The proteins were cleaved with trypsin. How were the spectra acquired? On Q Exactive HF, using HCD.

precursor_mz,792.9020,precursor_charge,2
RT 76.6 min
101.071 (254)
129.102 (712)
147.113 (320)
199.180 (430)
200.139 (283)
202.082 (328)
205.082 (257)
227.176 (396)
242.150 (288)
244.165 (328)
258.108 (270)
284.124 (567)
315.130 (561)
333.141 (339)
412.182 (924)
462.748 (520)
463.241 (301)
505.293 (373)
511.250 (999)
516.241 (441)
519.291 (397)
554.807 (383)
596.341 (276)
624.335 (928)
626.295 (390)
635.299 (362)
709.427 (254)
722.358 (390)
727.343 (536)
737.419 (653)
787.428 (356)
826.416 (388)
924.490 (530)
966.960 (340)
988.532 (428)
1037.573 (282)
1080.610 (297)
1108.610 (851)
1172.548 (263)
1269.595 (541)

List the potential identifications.
PGEQVLLSNSNLQDA (90%)

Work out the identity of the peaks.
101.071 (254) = immonium Q
129.102 (712) = ?
147.113 (320) = ?
199.180 (430) = ?
200.139 (283) = ?
202.082 (328) = ?
205.082 (257) = y(2)
227.176 (396) = ?
242.150 (288) = ?
244.165 (328) = ?
258.108 (270) = ?
284.124 (567) = b(3)
315.130 (561) = y(3)-H2O
333.141 (339) = y(3)
412.182 (924) = b(4)
462.748 (520) = ?
463.241 (301) = ?
505.293 (373) = ?
511.250 (999) = b(5)
516.241 (441) = ?
519.291 (397) = ?
554.807 (383) = ?
596.341 (276) = a(6)
624.335 (928) = b(6)
626.295 (390) = ?
635.299 (362) = ?
709.427 (254) = a(7)
722.358 (390) = ?
727.343 (536) = ?
737.419 (653) = b(7)
787.428 (356) = ?
826.416 (388) = ?
924.490 (530) = ?
966.960 (340) = ?
988.532 (428) = ?
1037.573 (282) = ?
1080.610 (297) = ?
1108.610 (851) = ?
1172.548 (263) = ?
1269.595 (541) = ?

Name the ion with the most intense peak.
The ion observed at m/z 511.250 is b(5). It represents the first 5 residues (PGEQV), charge 1+.